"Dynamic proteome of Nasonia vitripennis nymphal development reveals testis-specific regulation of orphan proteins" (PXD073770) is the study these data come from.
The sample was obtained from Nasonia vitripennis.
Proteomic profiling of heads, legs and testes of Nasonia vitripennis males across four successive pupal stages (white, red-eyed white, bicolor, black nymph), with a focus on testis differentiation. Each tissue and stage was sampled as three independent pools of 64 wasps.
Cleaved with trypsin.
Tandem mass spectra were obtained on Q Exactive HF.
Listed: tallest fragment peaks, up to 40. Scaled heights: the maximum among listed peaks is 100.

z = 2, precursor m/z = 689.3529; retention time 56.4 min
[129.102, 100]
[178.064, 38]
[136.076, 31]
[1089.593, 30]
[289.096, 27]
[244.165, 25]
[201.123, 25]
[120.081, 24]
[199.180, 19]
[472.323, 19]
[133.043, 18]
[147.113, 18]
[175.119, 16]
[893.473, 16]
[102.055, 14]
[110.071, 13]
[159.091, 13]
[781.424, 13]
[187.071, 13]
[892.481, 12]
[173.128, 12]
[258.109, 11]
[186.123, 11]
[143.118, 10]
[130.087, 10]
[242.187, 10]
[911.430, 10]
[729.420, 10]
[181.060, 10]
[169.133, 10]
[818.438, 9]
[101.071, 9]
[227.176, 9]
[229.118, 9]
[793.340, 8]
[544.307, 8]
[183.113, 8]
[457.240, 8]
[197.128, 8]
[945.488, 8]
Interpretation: EVGEAYGILSDPK
Conf.: probable, 90%
Modifications: none; Formula: C61H96N14O22; Theoretical neutral mass: 1376.6824 Da; Precursor error: +6.4 ppm; Explained intensity: 39%; Cleavages seen: 5 of 12; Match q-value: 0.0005; From protein: J domain-containing protein (100118437, A0A7M7G3X3); Residues: 430-442; Measured neutral mass: 1376.691 Da
Assigned peaks:
a1	102.055
y1-H2O	129.102
y1-NH3	130.087
immonium Y	136.076
y1	147.113
a2	201.123
b2	229.118
y2	244.165
int(GEA)	258.109
y7	729.420
y8	892.481